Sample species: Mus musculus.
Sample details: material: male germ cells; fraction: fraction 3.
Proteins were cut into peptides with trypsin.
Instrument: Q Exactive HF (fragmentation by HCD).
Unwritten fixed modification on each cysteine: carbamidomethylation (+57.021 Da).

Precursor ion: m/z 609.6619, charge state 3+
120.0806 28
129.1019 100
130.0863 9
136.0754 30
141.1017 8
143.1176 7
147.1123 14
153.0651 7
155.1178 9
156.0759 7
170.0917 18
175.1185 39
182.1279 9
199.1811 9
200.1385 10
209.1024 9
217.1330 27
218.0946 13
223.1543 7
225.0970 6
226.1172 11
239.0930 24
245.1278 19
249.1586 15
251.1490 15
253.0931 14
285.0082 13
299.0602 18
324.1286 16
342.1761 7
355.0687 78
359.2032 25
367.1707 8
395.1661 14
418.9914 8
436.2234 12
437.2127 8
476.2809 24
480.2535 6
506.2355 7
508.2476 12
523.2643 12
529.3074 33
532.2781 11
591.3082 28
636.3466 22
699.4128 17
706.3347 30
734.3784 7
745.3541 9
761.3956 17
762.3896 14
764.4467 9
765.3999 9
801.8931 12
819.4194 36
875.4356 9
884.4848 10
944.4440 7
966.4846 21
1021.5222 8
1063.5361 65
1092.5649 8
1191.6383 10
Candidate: KAADHLKPFLDDSTLR (0.99)
Monoisotopic mass: 1825.9686 Da
Mass error: -2.6 ppm
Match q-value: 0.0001
Protein: U4/U6 small nuclear ribonucleoprotein Prp3 (Prpf3, Q922U1)
Taxon: Mus musculus
Measured neutral mass: 1825.964 Da
Matched peaks:
120.0806 28 imm. F
129.1019 100 ?
130.0863 9 ?
136.0754 30 ?
141.1017 8 ?
143.1176 7 ?
147.1123 14 ?
153.0651 7 ?
155.1178 9 ?
156.0759 7 ?
170.0917 18 ?
175.1185 39 y1
182.1279 9 b2-18
199.1811 9 ?
200.1385 10 b2
209.1024 9 ?
217.1330 27 ?
218.0946 13 ?
223.1543 7 ?
225.0970 6 ?
226.1172 11 ?
239.0930 24 ?
245.1278 19 ?
249.1586 15 ?
251.1490 15 ?
253.0931 14 ?
285.0082 13 ?
299.0602 18 ?
324.1286 16 int(ADH)
342.1761 7 ?
355.0687 78 ?
359.2032 25 ?
367.1707 8 ?
395.1661 14 int(AADH)
418.9914 8 ?
436.2234 12 ?
437.2127 8 int(ADHL)
476.2809 24 y4
480.2535 6 ?
506.2355 7 b5-17
508.2476 12 ?
523.2643 12 b5
529.3074 33 ?
532.2781 11 y9^2
591.3082 28 y5
636.3466 22 b6
699.4128 17 ?
706.3347 30 y6
734.3784 7 ?
745.3541 9 ?
761.3956 17 b14-18^2
762.3896 14 ?
764.4467 9 b7
765.3999 9 ?
801.8931 12 ?
819.4194 36 y7
875.4356 9 ?
884.4848 10 ?
944.4440 7 ?
966.4846 21 y8
1021.5222 8 ?
1063.5361 65 y9
1092.5649 8 ?
1191.6383 10 y10